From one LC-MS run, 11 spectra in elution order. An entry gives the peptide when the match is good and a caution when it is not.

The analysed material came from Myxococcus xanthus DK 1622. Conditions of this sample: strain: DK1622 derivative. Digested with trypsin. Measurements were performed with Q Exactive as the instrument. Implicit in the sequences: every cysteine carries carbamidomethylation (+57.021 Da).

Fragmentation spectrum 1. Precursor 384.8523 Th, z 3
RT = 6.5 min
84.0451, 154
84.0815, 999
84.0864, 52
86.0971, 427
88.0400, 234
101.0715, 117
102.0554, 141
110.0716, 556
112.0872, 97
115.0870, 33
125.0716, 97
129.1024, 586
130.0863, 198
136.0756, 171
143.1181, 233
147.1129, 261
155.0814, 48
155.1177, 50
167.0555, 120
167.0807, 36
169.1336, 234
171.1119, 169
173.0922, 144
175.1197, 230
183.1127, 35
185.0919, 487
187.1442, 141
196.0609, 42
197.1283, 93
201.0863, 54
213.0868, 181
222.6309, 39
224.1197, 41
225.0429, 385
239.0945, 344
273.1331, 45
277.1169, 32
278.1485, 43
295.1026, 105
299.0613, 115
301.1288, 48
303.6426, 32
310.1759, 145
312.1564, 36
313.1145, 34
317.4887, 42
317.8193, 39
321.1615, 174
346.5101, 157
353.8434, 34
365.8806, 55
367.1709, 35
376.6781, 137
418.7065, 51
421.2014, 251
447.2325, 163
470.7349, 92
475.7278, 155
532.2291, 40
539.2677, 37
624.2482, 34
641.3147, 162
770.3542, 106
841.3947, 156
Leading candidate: DPVAEGHHYK 99%
Mods: none
Bond coverage: 8 of 9
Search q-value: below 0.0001
Protein match: FAD-binding FR-type domain-containing protein (MXAN_5336, Q1D1I7)
Protein positions: 336-345
Fragment matches: E-18 immonium 84.05, K-17 immonium 84.08, a1 88.04, E immonium 102.06, H immonium 110.07, y1-18 129.10, y1-17 130.09, Y immonium 136.08, y1 147.11, a2 185.09, b2 213.09, y3(2+) 224.12, y2 310.18, b3 312.16, y5(2+) 321.16, y9(3+) 346.51, y6-18(2+) 376.68, y7(2+) 421.20, y3 447.23, y8(2+) 470.73, y5 641.31, y6 770.35, y7 841.39

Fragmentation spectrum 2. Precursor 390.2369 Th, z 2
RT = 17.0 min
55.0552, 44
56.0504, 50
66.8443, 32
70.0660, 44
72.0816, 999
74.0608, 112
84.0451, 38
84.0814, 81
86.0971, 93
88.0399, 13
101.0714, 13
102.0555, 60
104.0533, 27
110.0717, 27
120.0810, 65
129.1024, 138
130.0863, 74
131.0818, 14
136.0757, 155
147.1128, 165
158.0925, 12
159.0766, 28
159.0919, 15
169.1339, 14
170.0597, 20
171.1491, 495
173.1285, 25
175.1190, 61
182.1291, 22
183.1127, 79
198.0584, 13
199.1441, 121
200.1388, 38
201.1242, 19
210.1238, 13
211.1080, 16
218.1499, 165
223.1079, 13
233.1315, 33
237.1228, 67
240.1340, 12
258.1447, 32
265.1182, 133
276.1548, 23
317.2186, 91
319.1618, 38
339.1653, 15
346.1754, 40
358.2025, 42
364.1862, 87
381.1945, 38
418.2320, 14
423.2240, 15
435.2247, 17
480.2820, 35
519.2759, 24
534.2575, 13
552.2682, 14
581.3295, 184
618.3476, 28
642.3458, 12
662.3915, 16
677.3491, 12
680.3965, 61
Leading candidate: VVTYVAK 99%
Mods: none
Bond coverage: 6 of 6
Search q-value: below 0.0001
Protein match: UDP-N-acetylmuramate:L-alanyl-gamma-D-glutamyl-meso-diaminopimelate ligase (mpl, Q1DB17)
Protein positions: 240-246
Fragment matches: V immonium 72.08, T immonium 74.06, K-17 immonium 84.08, y1-18 129.10, y1-17 130.09, Y immonium 136.08, y1 147.11, a2 171.15, b2 199.14, y2-18 200.14, y2-17 201.12, y2 218.15, int. TY-28 237.12, int. TY 265.12, y3 317.22, int. VTY-18 346.18, int. VTY 364.19, int. TYVA 435.22, y4 480.28, y5 581.33, y6-18 662.39, y6 680.40

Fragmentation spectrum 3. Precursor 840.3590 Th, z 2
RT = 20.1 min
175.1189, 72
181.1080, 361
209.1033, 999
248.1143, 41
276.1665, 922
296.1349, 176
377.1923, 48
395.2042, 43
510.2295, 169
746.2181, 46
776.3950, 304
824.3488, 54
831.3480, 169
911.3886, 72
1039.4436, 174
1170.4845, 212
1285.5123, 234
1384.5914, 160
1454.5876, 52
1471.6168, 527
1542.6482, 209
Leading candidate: HASVDMQSSASMGDTR 99%
Mods: none
Bond coverage: 10 of 15
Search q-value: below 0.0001
Protein match: Alpha-2-macroglobulin (MXAN_2974, Q1D840)
Protein positions: 1122-1137
Fragment matches: y1 175.12, a2 181.11, b2 209.10, y2 276.17, b3 296.13, b4-18 377.19, b4 395.20, b5 510.23, y8 824.35, precursor-18(2+) 831.35, y9 911.39, y10 1039.44, y11 1170.48, y12 1285.51, y13 1384.59, y14-17 1454.59, y14 1471.62, y15 1542.65

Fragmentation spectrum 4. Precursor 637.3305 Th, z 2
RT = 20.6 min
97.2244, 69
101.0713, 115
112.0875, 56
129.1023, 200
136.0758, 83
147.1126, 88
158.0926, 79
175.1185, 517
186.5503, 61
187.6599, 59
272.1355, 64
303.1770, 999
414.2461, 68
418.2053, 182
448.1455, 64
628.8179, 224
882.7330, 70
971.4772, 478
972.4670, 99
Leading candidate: RDGIVESVDAGR 90%
Mods: none
Bond coverage: 4 of 11
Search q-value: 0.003
Protein match: DNA-directed RNA polymerase subunit beta (rpoB, Q1D7U3)
Protein positions: 742-753
Fragment matches: R-17 immonium 112.09, y1-17 158.09, y1 175.12, b2 272.14, y3 303.18, y4 418.21, precursor-17(2+) 628.82, b9 971.48

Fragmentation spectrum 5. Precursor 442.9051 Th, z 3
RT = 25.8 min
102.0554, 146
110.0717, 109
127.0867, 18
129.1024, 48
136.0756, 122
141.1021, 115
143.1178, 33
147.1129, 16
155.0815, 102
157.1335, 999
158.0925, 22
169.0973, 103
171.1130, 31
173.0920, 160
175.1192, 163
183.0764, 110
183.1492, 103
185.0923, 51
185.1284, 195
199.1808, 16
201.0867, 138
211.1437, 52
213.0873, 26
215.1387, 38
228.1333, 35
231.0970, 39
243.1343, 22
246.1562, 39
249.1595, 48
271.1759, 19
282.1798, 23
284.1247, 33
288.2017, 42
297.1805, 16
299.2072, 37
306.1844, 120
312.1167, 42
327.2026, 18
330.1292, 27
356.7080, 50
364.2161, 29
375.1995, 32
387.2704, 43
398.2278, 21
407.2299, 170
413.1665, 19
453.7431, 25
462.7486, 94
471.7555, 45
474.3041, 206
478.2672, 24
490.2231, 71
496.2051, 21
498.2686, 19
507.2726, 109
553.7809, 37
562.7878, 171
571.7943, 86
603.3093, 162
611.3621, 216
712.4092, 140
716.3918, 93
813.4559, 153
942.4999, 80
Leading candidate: AIEAETTHSVLR 99%
Mods: none
Bond coverage: 10 of 11
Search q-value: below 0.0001
Protein match: N-succinylarginine dihydrolase (astB, Q1DDF6)
Protein positions: 137-148
Fragment matches: E immonium 102.06, H immonium 110.07, a2 157.13, y1-17 158.09, int. EA-28 173.09, y1 175.12, int. EA-18 183.08, b2 185.13, int. EA 201.09, int. ET-18 213.09, int. IE-28 215.14, int. ET 231.10, int. IE 243.13, y2-17 271.18, y2 288.20, y5-18(2+) 297.18, y5(2+) 306.18, int. EAE-18 312.12, int. EAE 330.13, y6(2+) 356.71, y3 387.27, y7-18(2+) 398.23, y7(2+) 407.23, y8-18(2+) 462.75, y8(2+) 471.76, y4 474.30, y9-18(2+) 498.27, y9(2+) 507.27, y10-18(2+) 562.79, y10(2+) 571.79, y5 611.36, y6 712.41, y7 813.46, y8 942.50

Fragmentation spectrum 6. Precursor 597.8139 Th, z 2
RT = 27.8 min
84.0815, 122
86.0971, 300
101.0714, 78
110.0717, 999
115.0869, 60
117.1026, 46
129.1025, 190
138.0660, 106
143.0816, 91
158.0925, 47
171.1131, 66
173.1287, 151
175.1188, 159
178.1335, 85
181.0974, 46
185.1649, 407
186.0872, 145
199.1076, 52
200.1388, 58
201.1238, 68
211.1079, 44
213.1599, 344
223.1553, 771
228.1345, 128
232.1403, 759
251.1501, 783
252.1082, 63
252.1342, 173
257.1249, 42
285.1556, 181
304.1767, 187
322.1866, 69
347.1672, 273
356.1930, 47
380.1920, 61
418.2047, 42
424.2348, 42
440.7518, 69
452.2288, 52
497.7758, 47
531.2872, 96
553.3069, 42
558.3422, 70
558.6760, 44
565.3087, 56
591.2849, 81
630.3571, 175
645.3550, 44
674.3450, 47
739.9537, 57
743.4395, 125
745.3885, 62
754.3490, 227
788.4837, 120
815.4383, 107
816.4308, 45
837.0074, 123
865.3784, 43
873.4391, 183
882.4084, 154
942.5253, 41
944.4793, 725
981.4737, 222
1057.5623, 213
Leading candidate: HLAGAAVLDDGR 99%
Mods: none
Bond coverage: 8 of 11
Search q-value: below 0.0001
Protein match: histidine kinase (cheA4, Q1D8X0)
Protein positions: 688-699
Fragment matches: L/I immonium 86.10, H immonium 110.07, int. AA-28 115.09, int. AA 143.08, y1-17 158.09, int. AV 171.11, y1 175.12, int. VL-28 185.16, int. VL 213.16, a2 223.16, y2 232.14, b2 251.15, b3-18 304.18, b3 322.19, y3 347.17, y6 674.35, y7 745.39, y9 873.44, y10 944.48, y11 1057.56
Probably mixed in: TVNHLVLADGR, 2+, precursor 597.83. Ions: b2 201.12, y4 418.20, y5 531.29, b5 565.31, y6 630.36, y7 743.44

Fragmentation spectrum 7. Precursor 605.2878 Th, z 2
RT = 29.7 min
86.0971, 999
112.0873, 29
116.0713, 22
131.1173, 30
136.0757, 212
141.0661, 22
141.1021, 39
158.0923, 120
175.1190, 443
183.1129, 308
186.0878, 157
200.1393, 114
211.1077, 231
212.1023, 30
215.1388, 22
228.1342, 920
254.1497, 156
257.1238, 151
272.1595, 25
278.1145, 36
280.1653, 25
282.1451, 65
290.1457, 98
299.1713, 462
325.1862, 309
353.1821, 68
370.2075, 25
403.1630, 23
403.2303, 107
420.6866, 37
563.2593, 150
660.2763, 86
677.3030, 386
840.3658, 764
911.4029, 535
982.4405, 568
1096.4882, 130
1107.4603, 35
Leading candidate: LNAAYNCIDR 99%
Mods: only the fixed ones
Bond coverage: 9 of 9
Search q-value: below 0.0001
Protein match: Acetyl-coenzyme A synthetase (acsA, Q1D030)
Protein positions: 76-85
Fragment matches: L/I immonium 86.10, R-17 immonium 112.09, Y immonium 136.08, y1-17 158.09, y1 175.12, int. NA 186.09, a2 200.14, b2-17 211.11, b2 228.13, int. NAA 257.12, int. YN 278.11, b3-17 282.15, y2 290.15, b3 299.17, b4-17 353.18, b4 370.21, y3 403.23, y6(2+) 420.69, y4 563.26, y5-17 660.28, y5 677.30, y6 840.37, y7 911.40, y8 982.44, y9 1096.49

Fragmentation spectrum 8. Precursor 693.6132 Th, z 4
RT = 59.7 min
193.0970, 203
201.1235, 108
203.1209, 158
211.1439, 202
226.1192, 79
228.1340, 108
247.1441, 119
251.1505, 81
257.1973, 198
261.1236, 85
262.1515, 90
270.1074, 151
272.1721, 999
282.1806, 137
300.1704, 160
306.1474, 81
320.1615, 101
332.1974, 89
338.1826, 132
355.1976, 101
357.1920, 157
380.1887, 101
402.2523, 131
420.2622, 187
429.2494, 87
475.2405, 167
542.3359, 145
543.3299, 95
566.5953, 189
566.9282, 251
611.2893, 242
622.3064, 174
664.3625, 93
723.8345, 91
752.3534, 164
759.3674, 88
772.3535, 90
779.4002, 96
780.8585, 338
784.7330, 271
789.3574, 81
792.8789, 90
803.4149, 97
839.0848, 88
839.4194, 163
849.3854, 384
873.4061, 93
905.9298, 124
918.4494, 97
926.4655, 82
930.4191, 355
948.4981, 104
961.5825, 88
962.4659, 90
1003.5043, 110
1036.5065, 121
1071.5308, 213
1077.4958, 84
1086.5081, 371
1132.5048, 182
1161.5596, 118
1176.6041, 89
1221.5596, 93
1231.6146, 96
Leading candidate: KKYPLAFLIHGGPQGSFGNHFHYR 50%; KKYPLAFIIHGGPQGSFGNHFHYR 50%
Fragment matches (first sequence): int. PL 211.14, int. PQ 226.12, int. IH 251.15, b2 257.20, int. YP 261.12, int. PLA 282.18, int. LAF 332.20, y2 338.18, y5(2+) 380.19, b3-18 402.25, b3 420.26, int. PLAF 429.25, y3 475.24, int. PLAFL 542.34, y15(3+) 566.60, y15(3+)+i 566.93, y10(2+) 611.29, y4 622.31, y12(2+) 723.83, y13(2+) 752.35, y5 759.37, y14-17(2+) 772.35, y14(2+) 780.86, y21(3+) 784.73, y22(3+) 839.08, y22(3+)+i 839.42, y15(2+) 849.39, y6 873.41, y16(2+) 905.93, y7 930.42, b8 961.58, y17(2+) 962.47, y19(2+) 1071.53, y8 1077.50, y21(2+) 1176.60, y10 1221.56

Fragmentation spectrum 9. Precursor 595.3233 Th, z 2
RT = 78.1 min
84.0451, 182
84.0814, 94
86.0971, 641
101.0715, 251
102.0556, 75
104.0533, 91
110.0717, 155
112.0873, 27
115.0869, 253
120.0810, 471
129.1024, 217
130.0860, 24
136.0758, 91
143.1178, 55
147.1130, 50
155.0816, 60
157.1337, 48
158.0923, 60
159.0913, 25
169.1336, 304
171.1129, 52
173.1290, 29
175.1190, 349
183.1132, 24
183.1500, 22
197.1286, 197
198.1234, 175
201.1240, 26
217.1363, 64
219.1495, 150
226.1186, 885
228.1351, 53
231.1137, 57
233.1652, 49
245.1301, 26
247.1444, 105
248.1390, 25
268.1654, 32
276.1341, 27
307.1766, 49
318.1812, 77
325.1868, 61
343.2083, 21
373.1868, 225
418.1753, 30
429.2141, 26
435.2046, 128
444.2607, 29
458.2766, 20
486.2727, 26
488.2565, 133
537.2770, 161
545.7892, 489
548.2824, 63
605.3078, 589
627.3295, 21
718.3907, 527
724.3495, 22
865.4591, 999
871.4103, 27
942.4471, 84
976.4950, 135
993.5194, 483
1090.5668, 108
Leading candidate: VPQFLGLMER 99%
Mods: none
Bond coverage: 8 of 9
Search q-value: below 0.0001
Protein match: histidine kinase (MXAN_0459, Q1DF44)
Protein positions: 286-295
Fragment matches: E-18 immonium 84.05, L/I immonium 86.10, Q immonium 101.07, E immonium 102.06, M immonium 104.05, R-17 immonium 112.09, F immonium 120.08, int. LG-28 143.12, y1-17 158.09, a2 169.13, int. LG 171.11, y1 175.12, b2 197.13, int. PQ-28 198.12, int. LM-28 217.14, int. PQ 226.12, int. LM 245.13, int. QF-28 248.14, int. QF 276.13, b3-18 307.18, int. FLG 318.18, b3 325.19, int. PQF 373.19, y3-17 418.18, y3 435.20, int. PQFL 486.27, y8-18(2+) 488.26, y9-17(2+) 537.28, y9(2+) 545.79, y4 548.28, y5 605.31, y6 718.39, y7 865.46, y8-17 976.50, y8 993.52, y9 1090.57

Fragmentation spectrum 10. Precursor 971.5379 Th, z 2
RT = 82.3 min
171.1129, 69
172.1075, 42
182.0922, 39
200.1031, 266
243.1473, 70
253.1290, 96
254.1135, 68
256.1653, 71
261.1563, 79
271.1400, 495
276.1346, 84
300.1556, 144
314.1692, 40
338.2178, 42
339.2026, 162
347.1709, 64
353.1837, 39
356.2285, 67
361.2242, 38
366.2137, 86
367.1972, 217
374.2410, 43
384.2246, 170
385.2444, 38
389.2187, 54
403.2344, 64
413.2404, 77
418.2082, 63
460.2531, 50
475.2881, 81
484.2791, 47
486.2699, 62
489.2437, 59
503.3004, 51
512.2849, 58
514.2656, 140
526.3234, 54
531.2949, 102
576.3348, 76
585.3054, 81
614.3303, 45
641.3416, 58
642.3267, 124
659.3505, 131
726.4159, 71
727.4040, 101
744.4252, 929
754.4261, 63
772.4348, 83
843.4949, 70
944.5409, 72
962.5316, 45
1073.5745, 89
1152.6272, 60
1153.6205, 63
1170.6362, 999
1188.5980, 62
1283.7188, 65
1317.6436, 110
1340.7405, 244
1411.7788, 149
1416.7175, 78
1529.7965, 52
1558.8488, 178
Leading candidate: QAAIFAGLPETVPATTLNK 99%
Mods: none
Bond coverage: 15 of 18
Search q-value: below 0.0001
Protein match: acetyl-CoA C-acetyltransferase (MXAN_3791, Q1D5V0)
Protein positions: 69-87
Fragment matches: int. GL 171.11, a2 172.11, b2-18 182.09, b2 200.10, a3 243.15, b3-18 253.13, b3-17 254.11, int. AAI 256.17, y2 261.16, b3 271.14, int. FAG 276.13, int. AGLP 339.20, y3-18 356.23, b4-18 366.21, b4-17 367.20, y3 374.24, b4 384.22, int. IFAG 389.22, int. AAIF 403.23, y4 475.29, int. PATTL 484.28, a5 503.30, b5-17 514.27, b5 531.29, y5 576.33, b6-17 585.31, b7-18 641.34, b7-17 642.33, b7 659.35, y7-18 726.42, y7-17 727.40, y7 744.43, b8-18 754.43, b8 772.43, y8 843.49, y9 944.54, precursor-18(2+) 962.53, y10 1073.57, y11-18 1152.63, y11-18+i 1153.62, y11 1170.64, y12 1283.72, y13 1340.74, y14 1411.78, y15 1558.85

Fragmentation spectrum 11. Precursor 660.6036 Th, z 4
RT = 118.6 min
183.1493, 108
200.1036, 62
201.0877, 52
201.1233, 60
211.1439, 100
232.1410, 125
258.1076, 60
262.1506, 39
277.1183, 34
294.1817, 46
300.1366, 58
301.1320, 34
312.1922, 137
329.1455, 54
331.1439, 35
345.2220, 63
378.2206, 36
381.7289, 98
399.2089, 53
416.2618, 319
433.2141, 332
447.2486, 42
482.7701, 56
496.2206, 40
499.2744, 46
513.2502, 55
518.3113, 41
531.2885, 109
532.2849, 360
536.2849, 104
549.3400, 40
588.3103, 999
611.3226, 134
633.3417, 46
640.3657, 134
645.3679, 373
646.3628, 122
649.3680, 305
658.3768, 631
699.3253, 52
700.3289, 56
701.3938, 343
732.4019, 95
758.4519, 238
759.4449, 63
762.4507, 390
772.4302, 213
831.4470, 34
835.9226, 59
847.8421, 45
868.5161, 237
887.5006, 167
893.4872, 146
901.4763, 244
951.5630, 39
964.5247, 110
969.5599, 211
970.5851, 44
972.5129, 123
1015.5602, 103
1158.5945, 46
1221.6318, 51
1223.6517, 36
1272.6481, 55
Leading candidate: KELSTVPLTPAMVNWAEALGDAIGR 99%
Mods: none
Bond coverage: 15 of 24
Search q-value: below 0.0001
Protein match: Vegetative protein (MXAN_2650, Q1D904)
Protein positions: 6-30
Fragment matches: int. PL-28 183.15, int. AE 201.09, int. LS 201.12, int. PL 211.14, y2 232.14, int. PLT-18 294.18, int. PAM 300.14, int. NW 301.13, int. PLT 312.19, y3 345.22, b7(2+) 378.22, int. PAMV 399.21, y4 416.26, int. PAMVN 513.25, y5 531.29, y6 588.31, int. PLTPAM 611.32, b6-18 640.37, b6 658.38, int. PAMVNW 699.33, y7 701.39, b14-18(2+) 732.40, y8 772.43, y16(2+) 835.92, b8 868.52, y9 901.48, b9-18 951.56, b9 969.56, y10 972.51, y11 1158.59, y12 1272.65